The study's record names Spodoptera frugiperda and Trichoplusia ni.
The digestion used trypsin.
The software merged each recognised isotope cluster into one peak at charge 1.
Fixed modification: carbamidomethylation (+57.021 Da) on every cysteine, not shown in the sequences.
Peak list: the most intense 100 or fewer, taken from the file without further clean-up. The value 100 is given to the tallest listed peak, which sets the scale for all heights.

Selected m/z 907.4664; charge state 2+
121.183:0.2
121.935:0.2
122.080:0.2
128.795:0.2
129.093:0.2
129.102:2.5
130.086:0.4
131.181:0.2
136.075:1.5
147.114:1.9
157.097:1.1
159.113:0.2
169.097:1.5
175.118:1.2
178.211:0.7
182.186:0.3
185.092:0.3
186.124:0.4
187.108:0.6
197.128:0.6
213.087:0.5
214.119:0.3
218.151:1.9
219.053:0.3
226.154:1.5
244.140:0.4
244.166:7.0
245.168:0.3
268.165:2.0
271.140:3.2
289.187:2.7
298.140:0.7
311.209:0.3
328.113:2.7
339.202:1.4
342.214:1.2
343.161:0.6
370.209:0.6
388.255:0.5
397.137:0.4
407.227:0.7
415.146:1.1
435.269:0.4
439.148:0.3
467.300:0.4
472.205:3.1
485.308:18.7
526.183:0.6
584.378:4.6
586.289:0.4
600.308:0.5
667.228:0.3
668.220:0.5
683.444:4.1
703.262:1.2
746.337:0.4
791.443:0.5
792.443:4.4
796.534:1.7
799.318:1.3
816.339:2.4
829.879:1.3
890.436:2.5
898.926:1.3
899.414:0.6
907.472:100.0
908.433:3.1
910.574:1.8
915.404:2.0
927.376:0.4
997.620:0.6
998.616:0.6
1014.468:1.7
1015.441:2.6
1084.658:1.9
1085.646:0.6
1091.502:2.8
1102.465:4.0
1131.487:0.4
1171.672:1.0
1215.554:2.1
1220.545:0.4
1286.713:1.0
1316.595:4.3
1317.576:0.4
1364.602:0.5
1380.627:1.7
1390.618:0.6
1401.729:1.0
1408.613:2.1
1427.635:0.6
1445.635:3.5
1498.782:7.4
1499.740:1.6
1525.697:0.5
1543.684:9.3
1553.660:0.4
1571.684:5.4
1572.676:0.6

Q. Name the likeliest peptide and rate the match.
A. {"VSEPDDSSSNIVVPVAAK": "confident, 99%"}

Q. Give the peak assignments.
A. 129.102 (y1-H2O+), 130.086 (y1-NH3+), 147.114 (y1+), 159.113 (a2+), 169.097 (b2-H2O+), 187.108 (b2+), 218.151 (y2+), 268.165 (PVA internal), 289.187 (y3+), 298.140 (b3-H2O+), 328.113 (PDD internal), 339.202 (PVAA internal), 388.255 (y4+), 415.146 (PDDS internal), 485.308 (y5+), 584.378 (y6+), 683.444 (y7+), 796.534 (y8+), 799.318 (b8-H2O+), 907.472 (precursor++), 910.574 (y9+), 997.620 (y10+), 998.616 (y10+ M+1), 1131.487 (b11+), 1171.672 (y12+), 1286.713 (y13+), 1401.729 (y14+), 1498.782 (y15+)